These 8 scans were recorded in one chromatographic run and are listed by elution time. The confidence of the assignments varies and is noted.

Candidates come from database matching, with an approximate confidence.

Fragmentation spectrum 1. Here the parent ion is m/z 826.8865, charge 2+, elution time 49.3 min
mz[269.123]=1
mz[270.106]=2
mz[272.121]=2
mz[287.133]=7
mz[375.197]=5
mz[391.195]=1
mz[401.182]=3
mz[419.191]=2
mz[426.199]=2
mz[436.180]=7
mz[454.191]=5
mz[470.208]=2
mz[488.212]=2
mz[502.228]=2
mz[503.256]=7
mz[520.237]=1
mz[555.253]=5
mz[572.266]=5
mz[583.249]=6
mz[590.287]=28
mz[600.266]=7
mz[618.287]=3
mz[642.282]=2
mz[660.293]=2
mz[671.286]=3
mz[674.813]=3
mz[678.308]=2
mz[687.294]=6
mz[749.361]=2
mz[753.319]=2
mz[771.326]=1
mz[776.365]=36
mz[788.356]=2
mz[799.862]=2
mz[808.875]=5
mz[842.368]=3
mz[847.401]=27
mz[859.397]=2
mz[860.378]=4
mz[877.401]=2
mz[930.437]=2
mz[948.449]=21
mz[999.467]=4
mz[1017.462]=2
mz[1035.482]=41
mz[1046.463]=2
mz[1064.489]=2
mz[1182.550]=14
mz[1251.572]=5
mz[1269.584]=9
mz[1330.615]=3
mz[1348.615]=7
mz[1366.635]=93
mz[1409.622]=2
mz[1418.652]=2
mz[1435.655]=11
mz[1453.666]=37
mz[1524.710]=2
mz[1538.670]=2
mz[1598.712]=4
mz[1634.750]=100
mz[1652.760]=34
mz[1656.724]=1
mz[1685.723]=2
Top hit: QASPSFSTAWSQAER
Match probability: 99%
Calculated mass: 1651.7590 Da
Share of listed intensity explained: 68%
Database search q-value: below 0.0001
Neutral mass: 1651.758 Da
Order not shown by the fragments: A13-R15
Peaks accounted for: y3 375.197, y4 503.256, y5 590.287, y6 776.365, y7 847.401, y8 948.449, y9 1035.482, y10 1182.550, y11 1269.584, y12 1366.635, y13 1453.666, y14 1524.710, b3 287.133, b6 618.287, b9 877.401, y8-H2O 930.437, y11-H2O 1251.572, y12-H2O 1348.615, y12-H2O++ 674.813, y13-H2O 1435.655, b3-H2O 269.123, b3-NH3 270.106, b5-NH3 454.191, b8-H2O 788.356, b9-H2O 859.397, b9-NH3 860.378, b10-NH3 1046.463, prec 1652.760, int(SPS) 272.121, int(SPSF) 419.191, int(PSFST) 520.237

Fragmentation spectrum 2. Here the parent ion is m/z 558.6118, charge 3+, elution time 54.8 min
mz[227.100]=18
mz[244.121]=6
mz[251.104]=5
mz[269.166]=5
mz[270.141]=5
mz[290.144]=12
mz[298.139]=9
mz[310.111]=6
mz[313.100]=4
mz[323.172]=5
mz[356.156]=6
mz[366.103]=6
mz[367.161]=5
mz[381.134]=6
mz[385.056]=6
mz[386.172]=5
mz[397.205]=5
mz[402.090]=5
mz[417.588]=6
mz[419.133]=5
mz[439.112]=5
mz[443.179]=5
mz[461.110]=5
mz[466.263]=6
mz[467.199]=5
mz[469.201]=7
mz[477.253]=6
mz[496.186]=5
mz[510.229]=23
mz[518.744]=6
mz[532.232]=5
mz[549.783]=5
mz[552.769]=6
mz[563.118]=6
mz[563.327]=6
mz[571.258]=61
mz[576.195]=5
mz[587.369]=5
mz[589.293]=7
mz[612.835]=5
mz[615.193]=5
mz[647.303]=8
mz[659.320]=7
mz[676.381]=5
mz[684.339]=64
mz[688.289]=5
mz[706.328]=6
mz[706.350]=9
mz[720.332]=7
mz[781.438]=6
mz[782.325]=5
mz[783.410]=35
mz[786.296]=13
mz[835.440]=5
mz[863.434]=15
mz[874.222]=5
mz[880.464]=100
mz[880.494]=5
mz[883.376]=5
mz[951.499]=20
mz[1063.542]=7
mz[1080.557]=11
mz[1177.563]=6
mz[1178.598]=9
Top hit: VYSFPEAPVISGHDR
Match probability: 99%
Calculated mass: 1672.8209 Da
Share of listed intensity explained: 55%
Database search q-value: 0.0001
Neutral mass: 1672.814 Da
Order not shown by the fragments: V1-Y2, S3-F4, P5-E6, S11-H13, D14-R15
Peaks accounted for: y2 290.144, y5 571.258, y6 684.339, y7 783.410, y8 880.464, y9 951.499, y11++ 589.293, y13++ 706.350, y4-NH3 467.199, y8-NH3 863.434, int(PE) 227.100, int(YS) 251.104, int(PEA) 298.139, int(GHD) 310.111, int(EAPV) 397.205

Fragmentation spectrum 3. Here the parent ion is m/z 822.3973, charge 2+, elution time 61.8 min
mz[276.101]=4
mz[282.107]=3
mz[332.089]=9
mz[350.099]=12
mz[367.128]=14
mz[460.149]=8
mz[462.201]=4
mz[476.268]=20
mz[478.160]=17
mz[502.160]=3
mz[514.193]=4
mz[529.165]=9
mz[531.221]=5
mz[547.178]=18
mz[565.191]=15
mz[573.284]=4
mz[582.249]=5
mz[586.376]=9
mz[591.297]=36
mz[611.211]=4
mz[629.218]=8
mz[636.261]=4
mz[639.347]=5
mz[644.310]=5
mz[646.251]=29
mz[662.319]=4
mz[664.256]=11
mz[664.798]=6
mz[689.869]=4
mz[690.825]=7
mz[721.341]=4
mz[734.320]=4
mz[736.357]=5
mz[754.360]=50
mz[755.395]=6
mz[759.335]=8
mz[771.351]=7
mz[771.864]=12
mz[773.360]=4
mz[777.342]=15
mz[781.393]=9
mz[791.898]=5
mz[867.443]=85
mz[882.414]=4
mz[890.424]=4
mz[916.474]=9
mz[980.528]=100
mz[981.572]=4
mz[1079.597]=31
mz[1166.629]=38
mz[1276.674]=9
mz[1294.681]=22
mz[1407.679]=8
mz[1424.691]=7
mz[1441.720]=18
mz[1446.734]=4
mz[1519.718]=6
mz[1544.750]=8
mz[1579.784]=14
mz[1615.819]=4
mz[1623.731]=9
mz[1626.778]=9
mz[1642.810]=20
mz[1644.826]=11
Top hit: DSM[Oxidation]QSVILYDSLEK
Match probability: 99%
Calculated mass: 1642.7760 Da
Share of listed intensity explained: 69%
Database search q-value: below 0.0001
Neutral mass: 1642.780 Da
Order not shown by the fragments: D1-S2, S11-K14
Peaks accounted for: y4 476.268, y5 591.297, y6 754.360, y7 867.443, y8 980.528, y9 1079.597, y10 1166.629, y11 1294.681, y12 1441.720, b3 350.099, b4 478.160, b5 565.191, b6 664.256, b7 777.342, b8 890.424, y5-H2O 573.284, y11-H2O 1276.674, y12-NH3 1424.691, b3-H2O 332.089, b4-H2O 460.149, b5-H2O 547.178, b6-H2O 646.251, b7-H2O 759.335, a6 636.261, int(M[Oxidation]Q) 276.101, int(M[Oxidation]QSV) 462.201

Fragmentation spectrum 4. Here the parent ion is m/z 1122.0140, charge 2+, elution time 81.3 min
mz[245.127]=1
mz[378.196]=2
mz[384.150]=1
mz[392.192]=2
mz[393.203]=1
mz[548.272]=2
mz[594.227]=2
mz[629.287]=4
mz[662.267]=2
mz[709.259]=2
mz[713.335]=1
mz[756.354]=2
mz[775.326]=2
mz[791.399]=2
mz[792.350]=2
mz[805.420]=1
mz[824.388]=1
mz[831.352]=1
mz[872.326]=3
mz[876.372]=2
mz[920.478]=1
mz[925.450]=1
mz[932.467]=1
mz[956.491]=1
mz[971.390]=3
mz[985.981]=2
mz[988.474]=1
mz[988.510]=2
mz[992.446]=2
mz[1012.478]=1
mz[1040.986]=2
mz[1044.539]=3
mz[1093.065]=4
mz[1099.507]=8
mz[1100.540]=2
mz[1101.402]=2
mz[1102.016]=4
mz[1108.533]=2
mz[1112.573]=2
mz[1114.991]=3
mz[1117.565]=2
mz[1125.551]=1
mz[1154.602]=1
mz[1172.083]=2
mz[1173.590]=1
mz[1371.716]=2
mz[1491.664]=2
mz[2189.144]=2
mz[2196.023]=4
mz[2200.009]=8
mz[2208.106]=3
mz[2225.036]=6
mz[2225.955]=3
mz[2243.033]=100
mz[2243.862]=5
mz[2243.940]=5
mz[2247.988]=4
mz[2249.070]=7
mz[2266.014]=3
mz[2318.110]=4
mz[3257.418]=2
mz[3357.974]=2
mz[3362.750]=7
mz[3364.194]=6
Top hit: YGC[Carbamidomethyl]NVDYVLDGPVEIEC[Carbamidomethyl]LK
Match probability: 90%
Calculated mass: 2242.0286 Da
Share of listed intensity explained: 44%
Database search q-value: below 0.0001
Neutral mass: 2242.013 Da
Order not shown by the fragments: Y1-V5, L9-D10, G11-V13, E14-K19
Peaks accounted for: y6 791.399, y9 1044.539, y12 1371.716, b5 594.227, b6 709.259, b7 872.326, b8 971.390, prec 2243.033

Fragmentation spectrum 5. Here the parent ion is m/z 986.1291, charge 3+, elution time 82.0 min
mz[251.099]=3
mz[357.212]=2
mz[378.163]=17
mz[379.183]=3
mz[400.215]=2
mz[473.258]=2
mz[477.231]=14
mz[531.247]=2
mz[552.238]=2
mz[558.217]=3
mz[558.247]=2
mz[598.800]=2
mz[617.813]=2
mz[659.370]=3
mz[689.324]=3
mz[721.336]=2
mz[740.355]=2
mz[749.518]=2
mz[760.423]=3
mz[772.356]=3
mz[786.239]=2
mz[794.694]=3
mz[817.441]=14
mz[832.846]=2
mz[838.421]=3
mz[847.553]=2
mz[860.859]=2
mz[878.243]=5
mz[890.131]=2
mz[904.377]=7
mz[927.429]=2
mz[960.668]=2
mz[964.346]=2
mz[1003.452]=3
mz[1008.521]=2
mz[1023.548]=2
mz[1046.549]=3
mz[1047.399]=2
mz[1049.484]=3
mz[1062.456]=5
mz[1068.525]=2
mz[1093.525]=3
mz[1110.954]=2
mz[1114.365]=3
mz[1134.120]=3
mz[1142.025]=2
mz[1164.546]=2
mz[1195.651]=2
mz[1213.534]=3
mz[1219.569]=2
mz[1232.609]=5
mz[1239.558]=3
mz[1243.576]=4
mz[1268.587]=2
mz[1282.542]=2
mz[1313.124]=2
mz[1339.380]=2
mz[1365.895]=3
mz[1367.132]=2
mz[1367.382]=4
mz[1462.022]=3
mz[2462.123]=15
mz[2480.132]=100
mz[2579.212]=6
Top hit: DYVVPPGTEC[Carbamidomethyl]YVTGWGETQGTGGDGLLK
Match probability: 90%
Calculated mass: 2955.3597 Da
Share of listed intensity explained: 59%
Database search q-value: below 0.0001
Neutral mass: 2955.365 Da
Order not shown by the fragments: D1-V3, P5-Y11, V12-W15, G16-E17, G22-K28
Peaks accounted for: y7 659.370, y8 760.423, y9 817.441, y10++ 473.258, y11 1046.549, y13 1232.609, y17++ 838.421, y24 2480.132, y25 2579.212, b3 378.163, b4 477.231, y9-H2O++ 400.215, y24-H2O 2462.123, a2 251.099

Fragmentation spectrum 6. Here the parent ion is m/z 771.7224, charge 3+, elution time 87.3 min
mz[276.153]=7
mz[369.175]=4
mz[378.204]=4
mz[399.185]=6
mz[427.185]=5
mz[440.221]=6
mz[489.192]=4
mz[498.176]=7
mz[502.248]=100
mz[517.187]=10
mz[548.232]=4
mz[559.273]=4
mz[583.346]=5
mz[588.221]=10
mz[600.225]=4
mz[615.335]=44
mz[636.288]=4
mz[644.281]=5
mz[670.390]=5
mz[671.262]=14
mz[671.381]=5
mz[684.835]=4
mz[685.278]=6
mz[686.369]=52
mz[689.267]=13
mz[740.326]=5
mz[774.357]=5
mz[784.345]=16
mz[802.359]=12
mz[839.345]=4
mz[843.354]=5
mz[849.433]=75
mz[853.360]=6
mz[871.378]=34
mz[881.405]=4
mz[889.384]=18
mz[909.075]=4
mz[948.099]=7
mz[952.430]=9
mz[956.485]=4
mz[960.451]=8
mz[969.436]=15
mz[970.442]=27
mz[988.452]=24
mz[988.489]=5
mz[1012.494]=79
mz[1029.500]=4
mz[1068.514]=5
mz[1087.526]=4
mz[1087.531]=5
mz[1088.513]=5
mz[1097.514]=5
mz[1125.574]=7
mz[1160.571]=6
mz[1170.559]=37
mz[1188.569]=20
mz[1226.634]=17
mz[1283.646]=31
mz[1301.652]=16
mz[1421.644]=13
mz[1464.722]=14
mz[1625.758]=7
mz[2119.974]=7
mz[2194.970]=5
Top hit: ASGNGEATLSVVTLYYALPEEK via the M+1 peak
Match probability: 90%
Calculated mass: 2311.1584 Da
Share of listed intensity explained: 60%
Neutral mass: 2312.145 Da (M+1 peak)
Order not shown by the fragments: A1-V12, P19-E20, E21-K22
Peaks accounted for: y2 276.153, y4 502.248, y5 615.335, y6 686.369, y7 849.433, y8 1012.494, y9 1125.574, y10 1226.634, b8-NH3 671.262, b9-NH3 784.345, b10-NH3 871.378, b11-NH3 970.442, b12-H2O 1068.514, b13-NH3 1170.559, b14-NH3 1283.646

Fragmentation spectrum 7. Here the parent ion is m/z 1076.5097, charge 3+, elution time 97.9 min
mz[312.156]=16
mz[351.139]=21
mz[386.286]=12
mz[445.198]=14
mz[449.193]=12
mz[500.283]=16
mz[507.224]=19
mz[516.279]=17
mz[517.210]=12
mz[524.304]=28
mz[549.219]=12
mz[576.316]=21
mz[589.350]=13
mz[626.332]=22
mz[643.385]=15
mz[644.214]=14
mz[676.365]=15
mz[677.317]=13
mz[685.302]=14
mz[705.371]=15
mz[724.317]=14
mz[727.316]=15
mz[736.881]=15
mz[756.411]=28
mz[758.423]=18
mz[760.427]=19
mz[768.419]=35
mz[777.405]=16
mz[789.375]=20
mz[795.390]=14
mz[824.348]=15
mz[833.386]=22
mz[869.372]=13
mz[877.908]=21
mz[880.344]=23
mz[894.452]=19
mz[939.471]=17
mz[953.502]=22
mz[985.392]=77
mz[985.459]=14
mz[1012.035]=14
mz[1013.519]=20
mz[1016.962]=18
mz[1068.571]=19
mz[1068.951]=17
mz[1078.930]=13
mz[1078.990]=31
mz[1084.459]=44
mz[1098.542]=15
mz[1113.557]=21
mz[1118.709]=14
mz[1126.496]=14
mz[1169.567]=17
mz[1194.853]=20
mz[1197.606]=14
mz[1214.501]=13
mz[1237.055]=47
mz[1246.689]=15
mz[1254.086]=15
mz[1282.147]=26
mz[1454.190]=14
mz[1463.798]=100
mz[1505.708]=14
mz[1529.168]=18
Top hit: VIVTEVDPINALQAAMEGYEVTTM[Oxidation]EEAC[Carbamidomethyl]K
Match probability: 60%
Neutral mass: 3226.507 Da
Peaks accounted for: y4 507.224, y8 985.392, y9 1084.459, b7 756.411, b14 1463.798, b5-H2O 524.304, b12-H2O 1246.689, int(VDP) 312.156

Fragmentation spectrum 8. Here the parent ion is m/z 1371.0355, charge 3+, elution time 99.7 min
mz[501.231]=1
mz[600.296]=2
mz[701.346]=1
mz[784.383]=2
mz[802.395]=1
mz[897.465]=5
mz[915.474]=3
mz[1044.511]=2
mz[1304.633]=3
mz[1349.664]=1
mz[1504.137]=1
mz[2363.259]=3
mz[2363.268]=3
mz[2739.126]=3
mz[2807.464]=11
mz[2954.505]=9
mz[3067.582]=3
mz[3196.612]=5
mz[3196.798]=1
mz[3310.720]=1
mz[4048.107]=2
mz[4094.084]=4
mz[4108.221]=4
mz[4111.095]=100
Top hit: GTEAAAVTTIEIM[Oxidation]PM[Oxidation]SLPDTIMLNRPFLLFILEDSTK
Match probability: 75%
Competing matches: GTEAAAVTTIEIM[Oxidation]PMSLPDTIM[Oxidation]LNRPFLLFILEDSTK (confidence 10%)
Neutral mass: 4110.085 Da
Peaks accounted for under the best match: y20 2363.268, y24 2807.464, y25 2954.505, y26 3067.582, y27 3196.612, b6 501.231, b7 600.296, b8 701.346, b9 802.395, b10 915.474, b11 1044.511, b13 1304.633, b9-H2O 784.383, b10-H2O 897.465, prec 4111.095

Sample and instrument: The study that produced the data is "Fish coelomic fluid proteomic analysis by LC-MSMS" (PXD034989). Cleavage enzyme: trypsin. Instrument = timsTOF Pro.